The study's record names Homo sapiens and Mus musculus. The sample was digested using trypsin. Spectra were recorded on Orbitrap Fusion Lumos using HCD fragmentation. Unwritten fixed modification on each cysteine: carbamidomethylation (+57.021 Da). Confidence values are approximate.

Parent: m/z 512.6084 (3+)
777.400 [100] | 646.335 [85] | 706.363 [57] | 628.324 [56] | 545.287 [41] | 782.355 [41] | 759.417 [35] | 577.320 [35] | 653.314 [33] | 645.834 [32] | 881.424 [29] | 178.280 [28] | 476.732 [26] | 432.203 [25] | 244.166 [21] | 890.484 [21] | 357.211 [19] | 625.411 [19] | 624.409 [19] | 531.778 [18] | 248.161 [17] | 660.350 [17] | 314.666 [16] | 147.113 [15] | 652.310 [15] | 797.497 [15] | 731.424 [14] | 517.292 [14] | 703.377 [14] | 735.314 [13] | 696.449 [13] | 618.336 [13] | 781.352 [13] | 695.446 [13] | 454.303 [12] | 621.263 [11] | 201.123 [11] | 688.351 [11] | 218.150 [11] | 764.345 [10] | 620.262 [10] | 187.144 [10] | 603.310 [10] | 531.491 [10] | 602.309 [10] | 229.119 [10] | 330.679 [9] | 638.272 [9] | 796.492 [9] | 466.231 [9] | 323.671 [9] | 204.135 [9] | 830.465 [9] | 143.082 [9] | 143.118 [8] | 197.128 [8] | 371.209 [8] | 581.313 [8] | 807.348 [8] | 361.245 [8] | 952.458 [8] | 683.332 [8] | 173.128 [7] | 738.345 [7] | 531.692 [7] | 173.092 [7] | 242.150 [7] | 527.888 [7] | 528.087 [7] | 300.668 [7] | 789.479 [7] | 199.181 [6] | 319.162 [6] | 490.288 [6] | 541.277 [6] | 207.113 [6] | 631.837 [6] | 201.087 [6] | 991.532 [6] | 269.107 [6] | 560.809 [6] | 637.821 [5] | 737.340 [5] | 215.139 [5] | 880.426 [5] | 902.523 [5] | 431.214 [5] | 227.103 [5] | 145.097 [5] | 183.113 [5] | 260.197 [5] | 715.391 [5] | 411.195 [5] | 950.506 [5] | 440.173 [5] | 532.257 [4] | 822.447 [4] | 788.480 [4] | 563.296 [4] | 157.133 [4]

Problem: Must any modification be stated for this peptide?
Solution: No modifications to list.

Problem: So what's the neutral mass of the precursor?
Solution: Using (m/z − 1.00728) × 3, the mass is 1534.803 Da.

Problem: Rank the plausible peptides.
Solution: RSMGLTLAESELTK - very strong, 99%

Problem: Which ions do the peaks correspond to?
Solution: y7 777.400 | b6 646.335 | y6 706.363 | b6-H2O 628.324 | b5 545.287 | b7 759.417 | y5 577.320 | b4 432.203 | y8 890.484 | y2 248.161 | b6-H2O++ 314.666 | y1 147.113 | a7 731.424 | a5 517.292 | a6 618.336 | y6-H2O 688.351 | internal LT-CO 187.144 | b6++ 323.671 | internal LT-H2O 197.128 | b7-H2O++ 371.209 | y3 361.245 | internal AE-CO 173.092 | y4 490.288 | internal AE 201.087 | y9 991.532 | internal LT 215.139 | internal SELT 431.214

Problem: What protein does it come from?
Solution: Rho guanine nucleotide exchange factor 12 (ARHGEF12, Q9NZN5, Homo sapiens), residues 487 to 500; the same sequence is also encoded elsewhere (other genes: 1).

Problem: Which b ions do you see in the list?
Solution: b4, b5, b6 and b7.

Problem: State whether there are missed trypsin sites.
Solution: 1, on the C-terminal side of R1.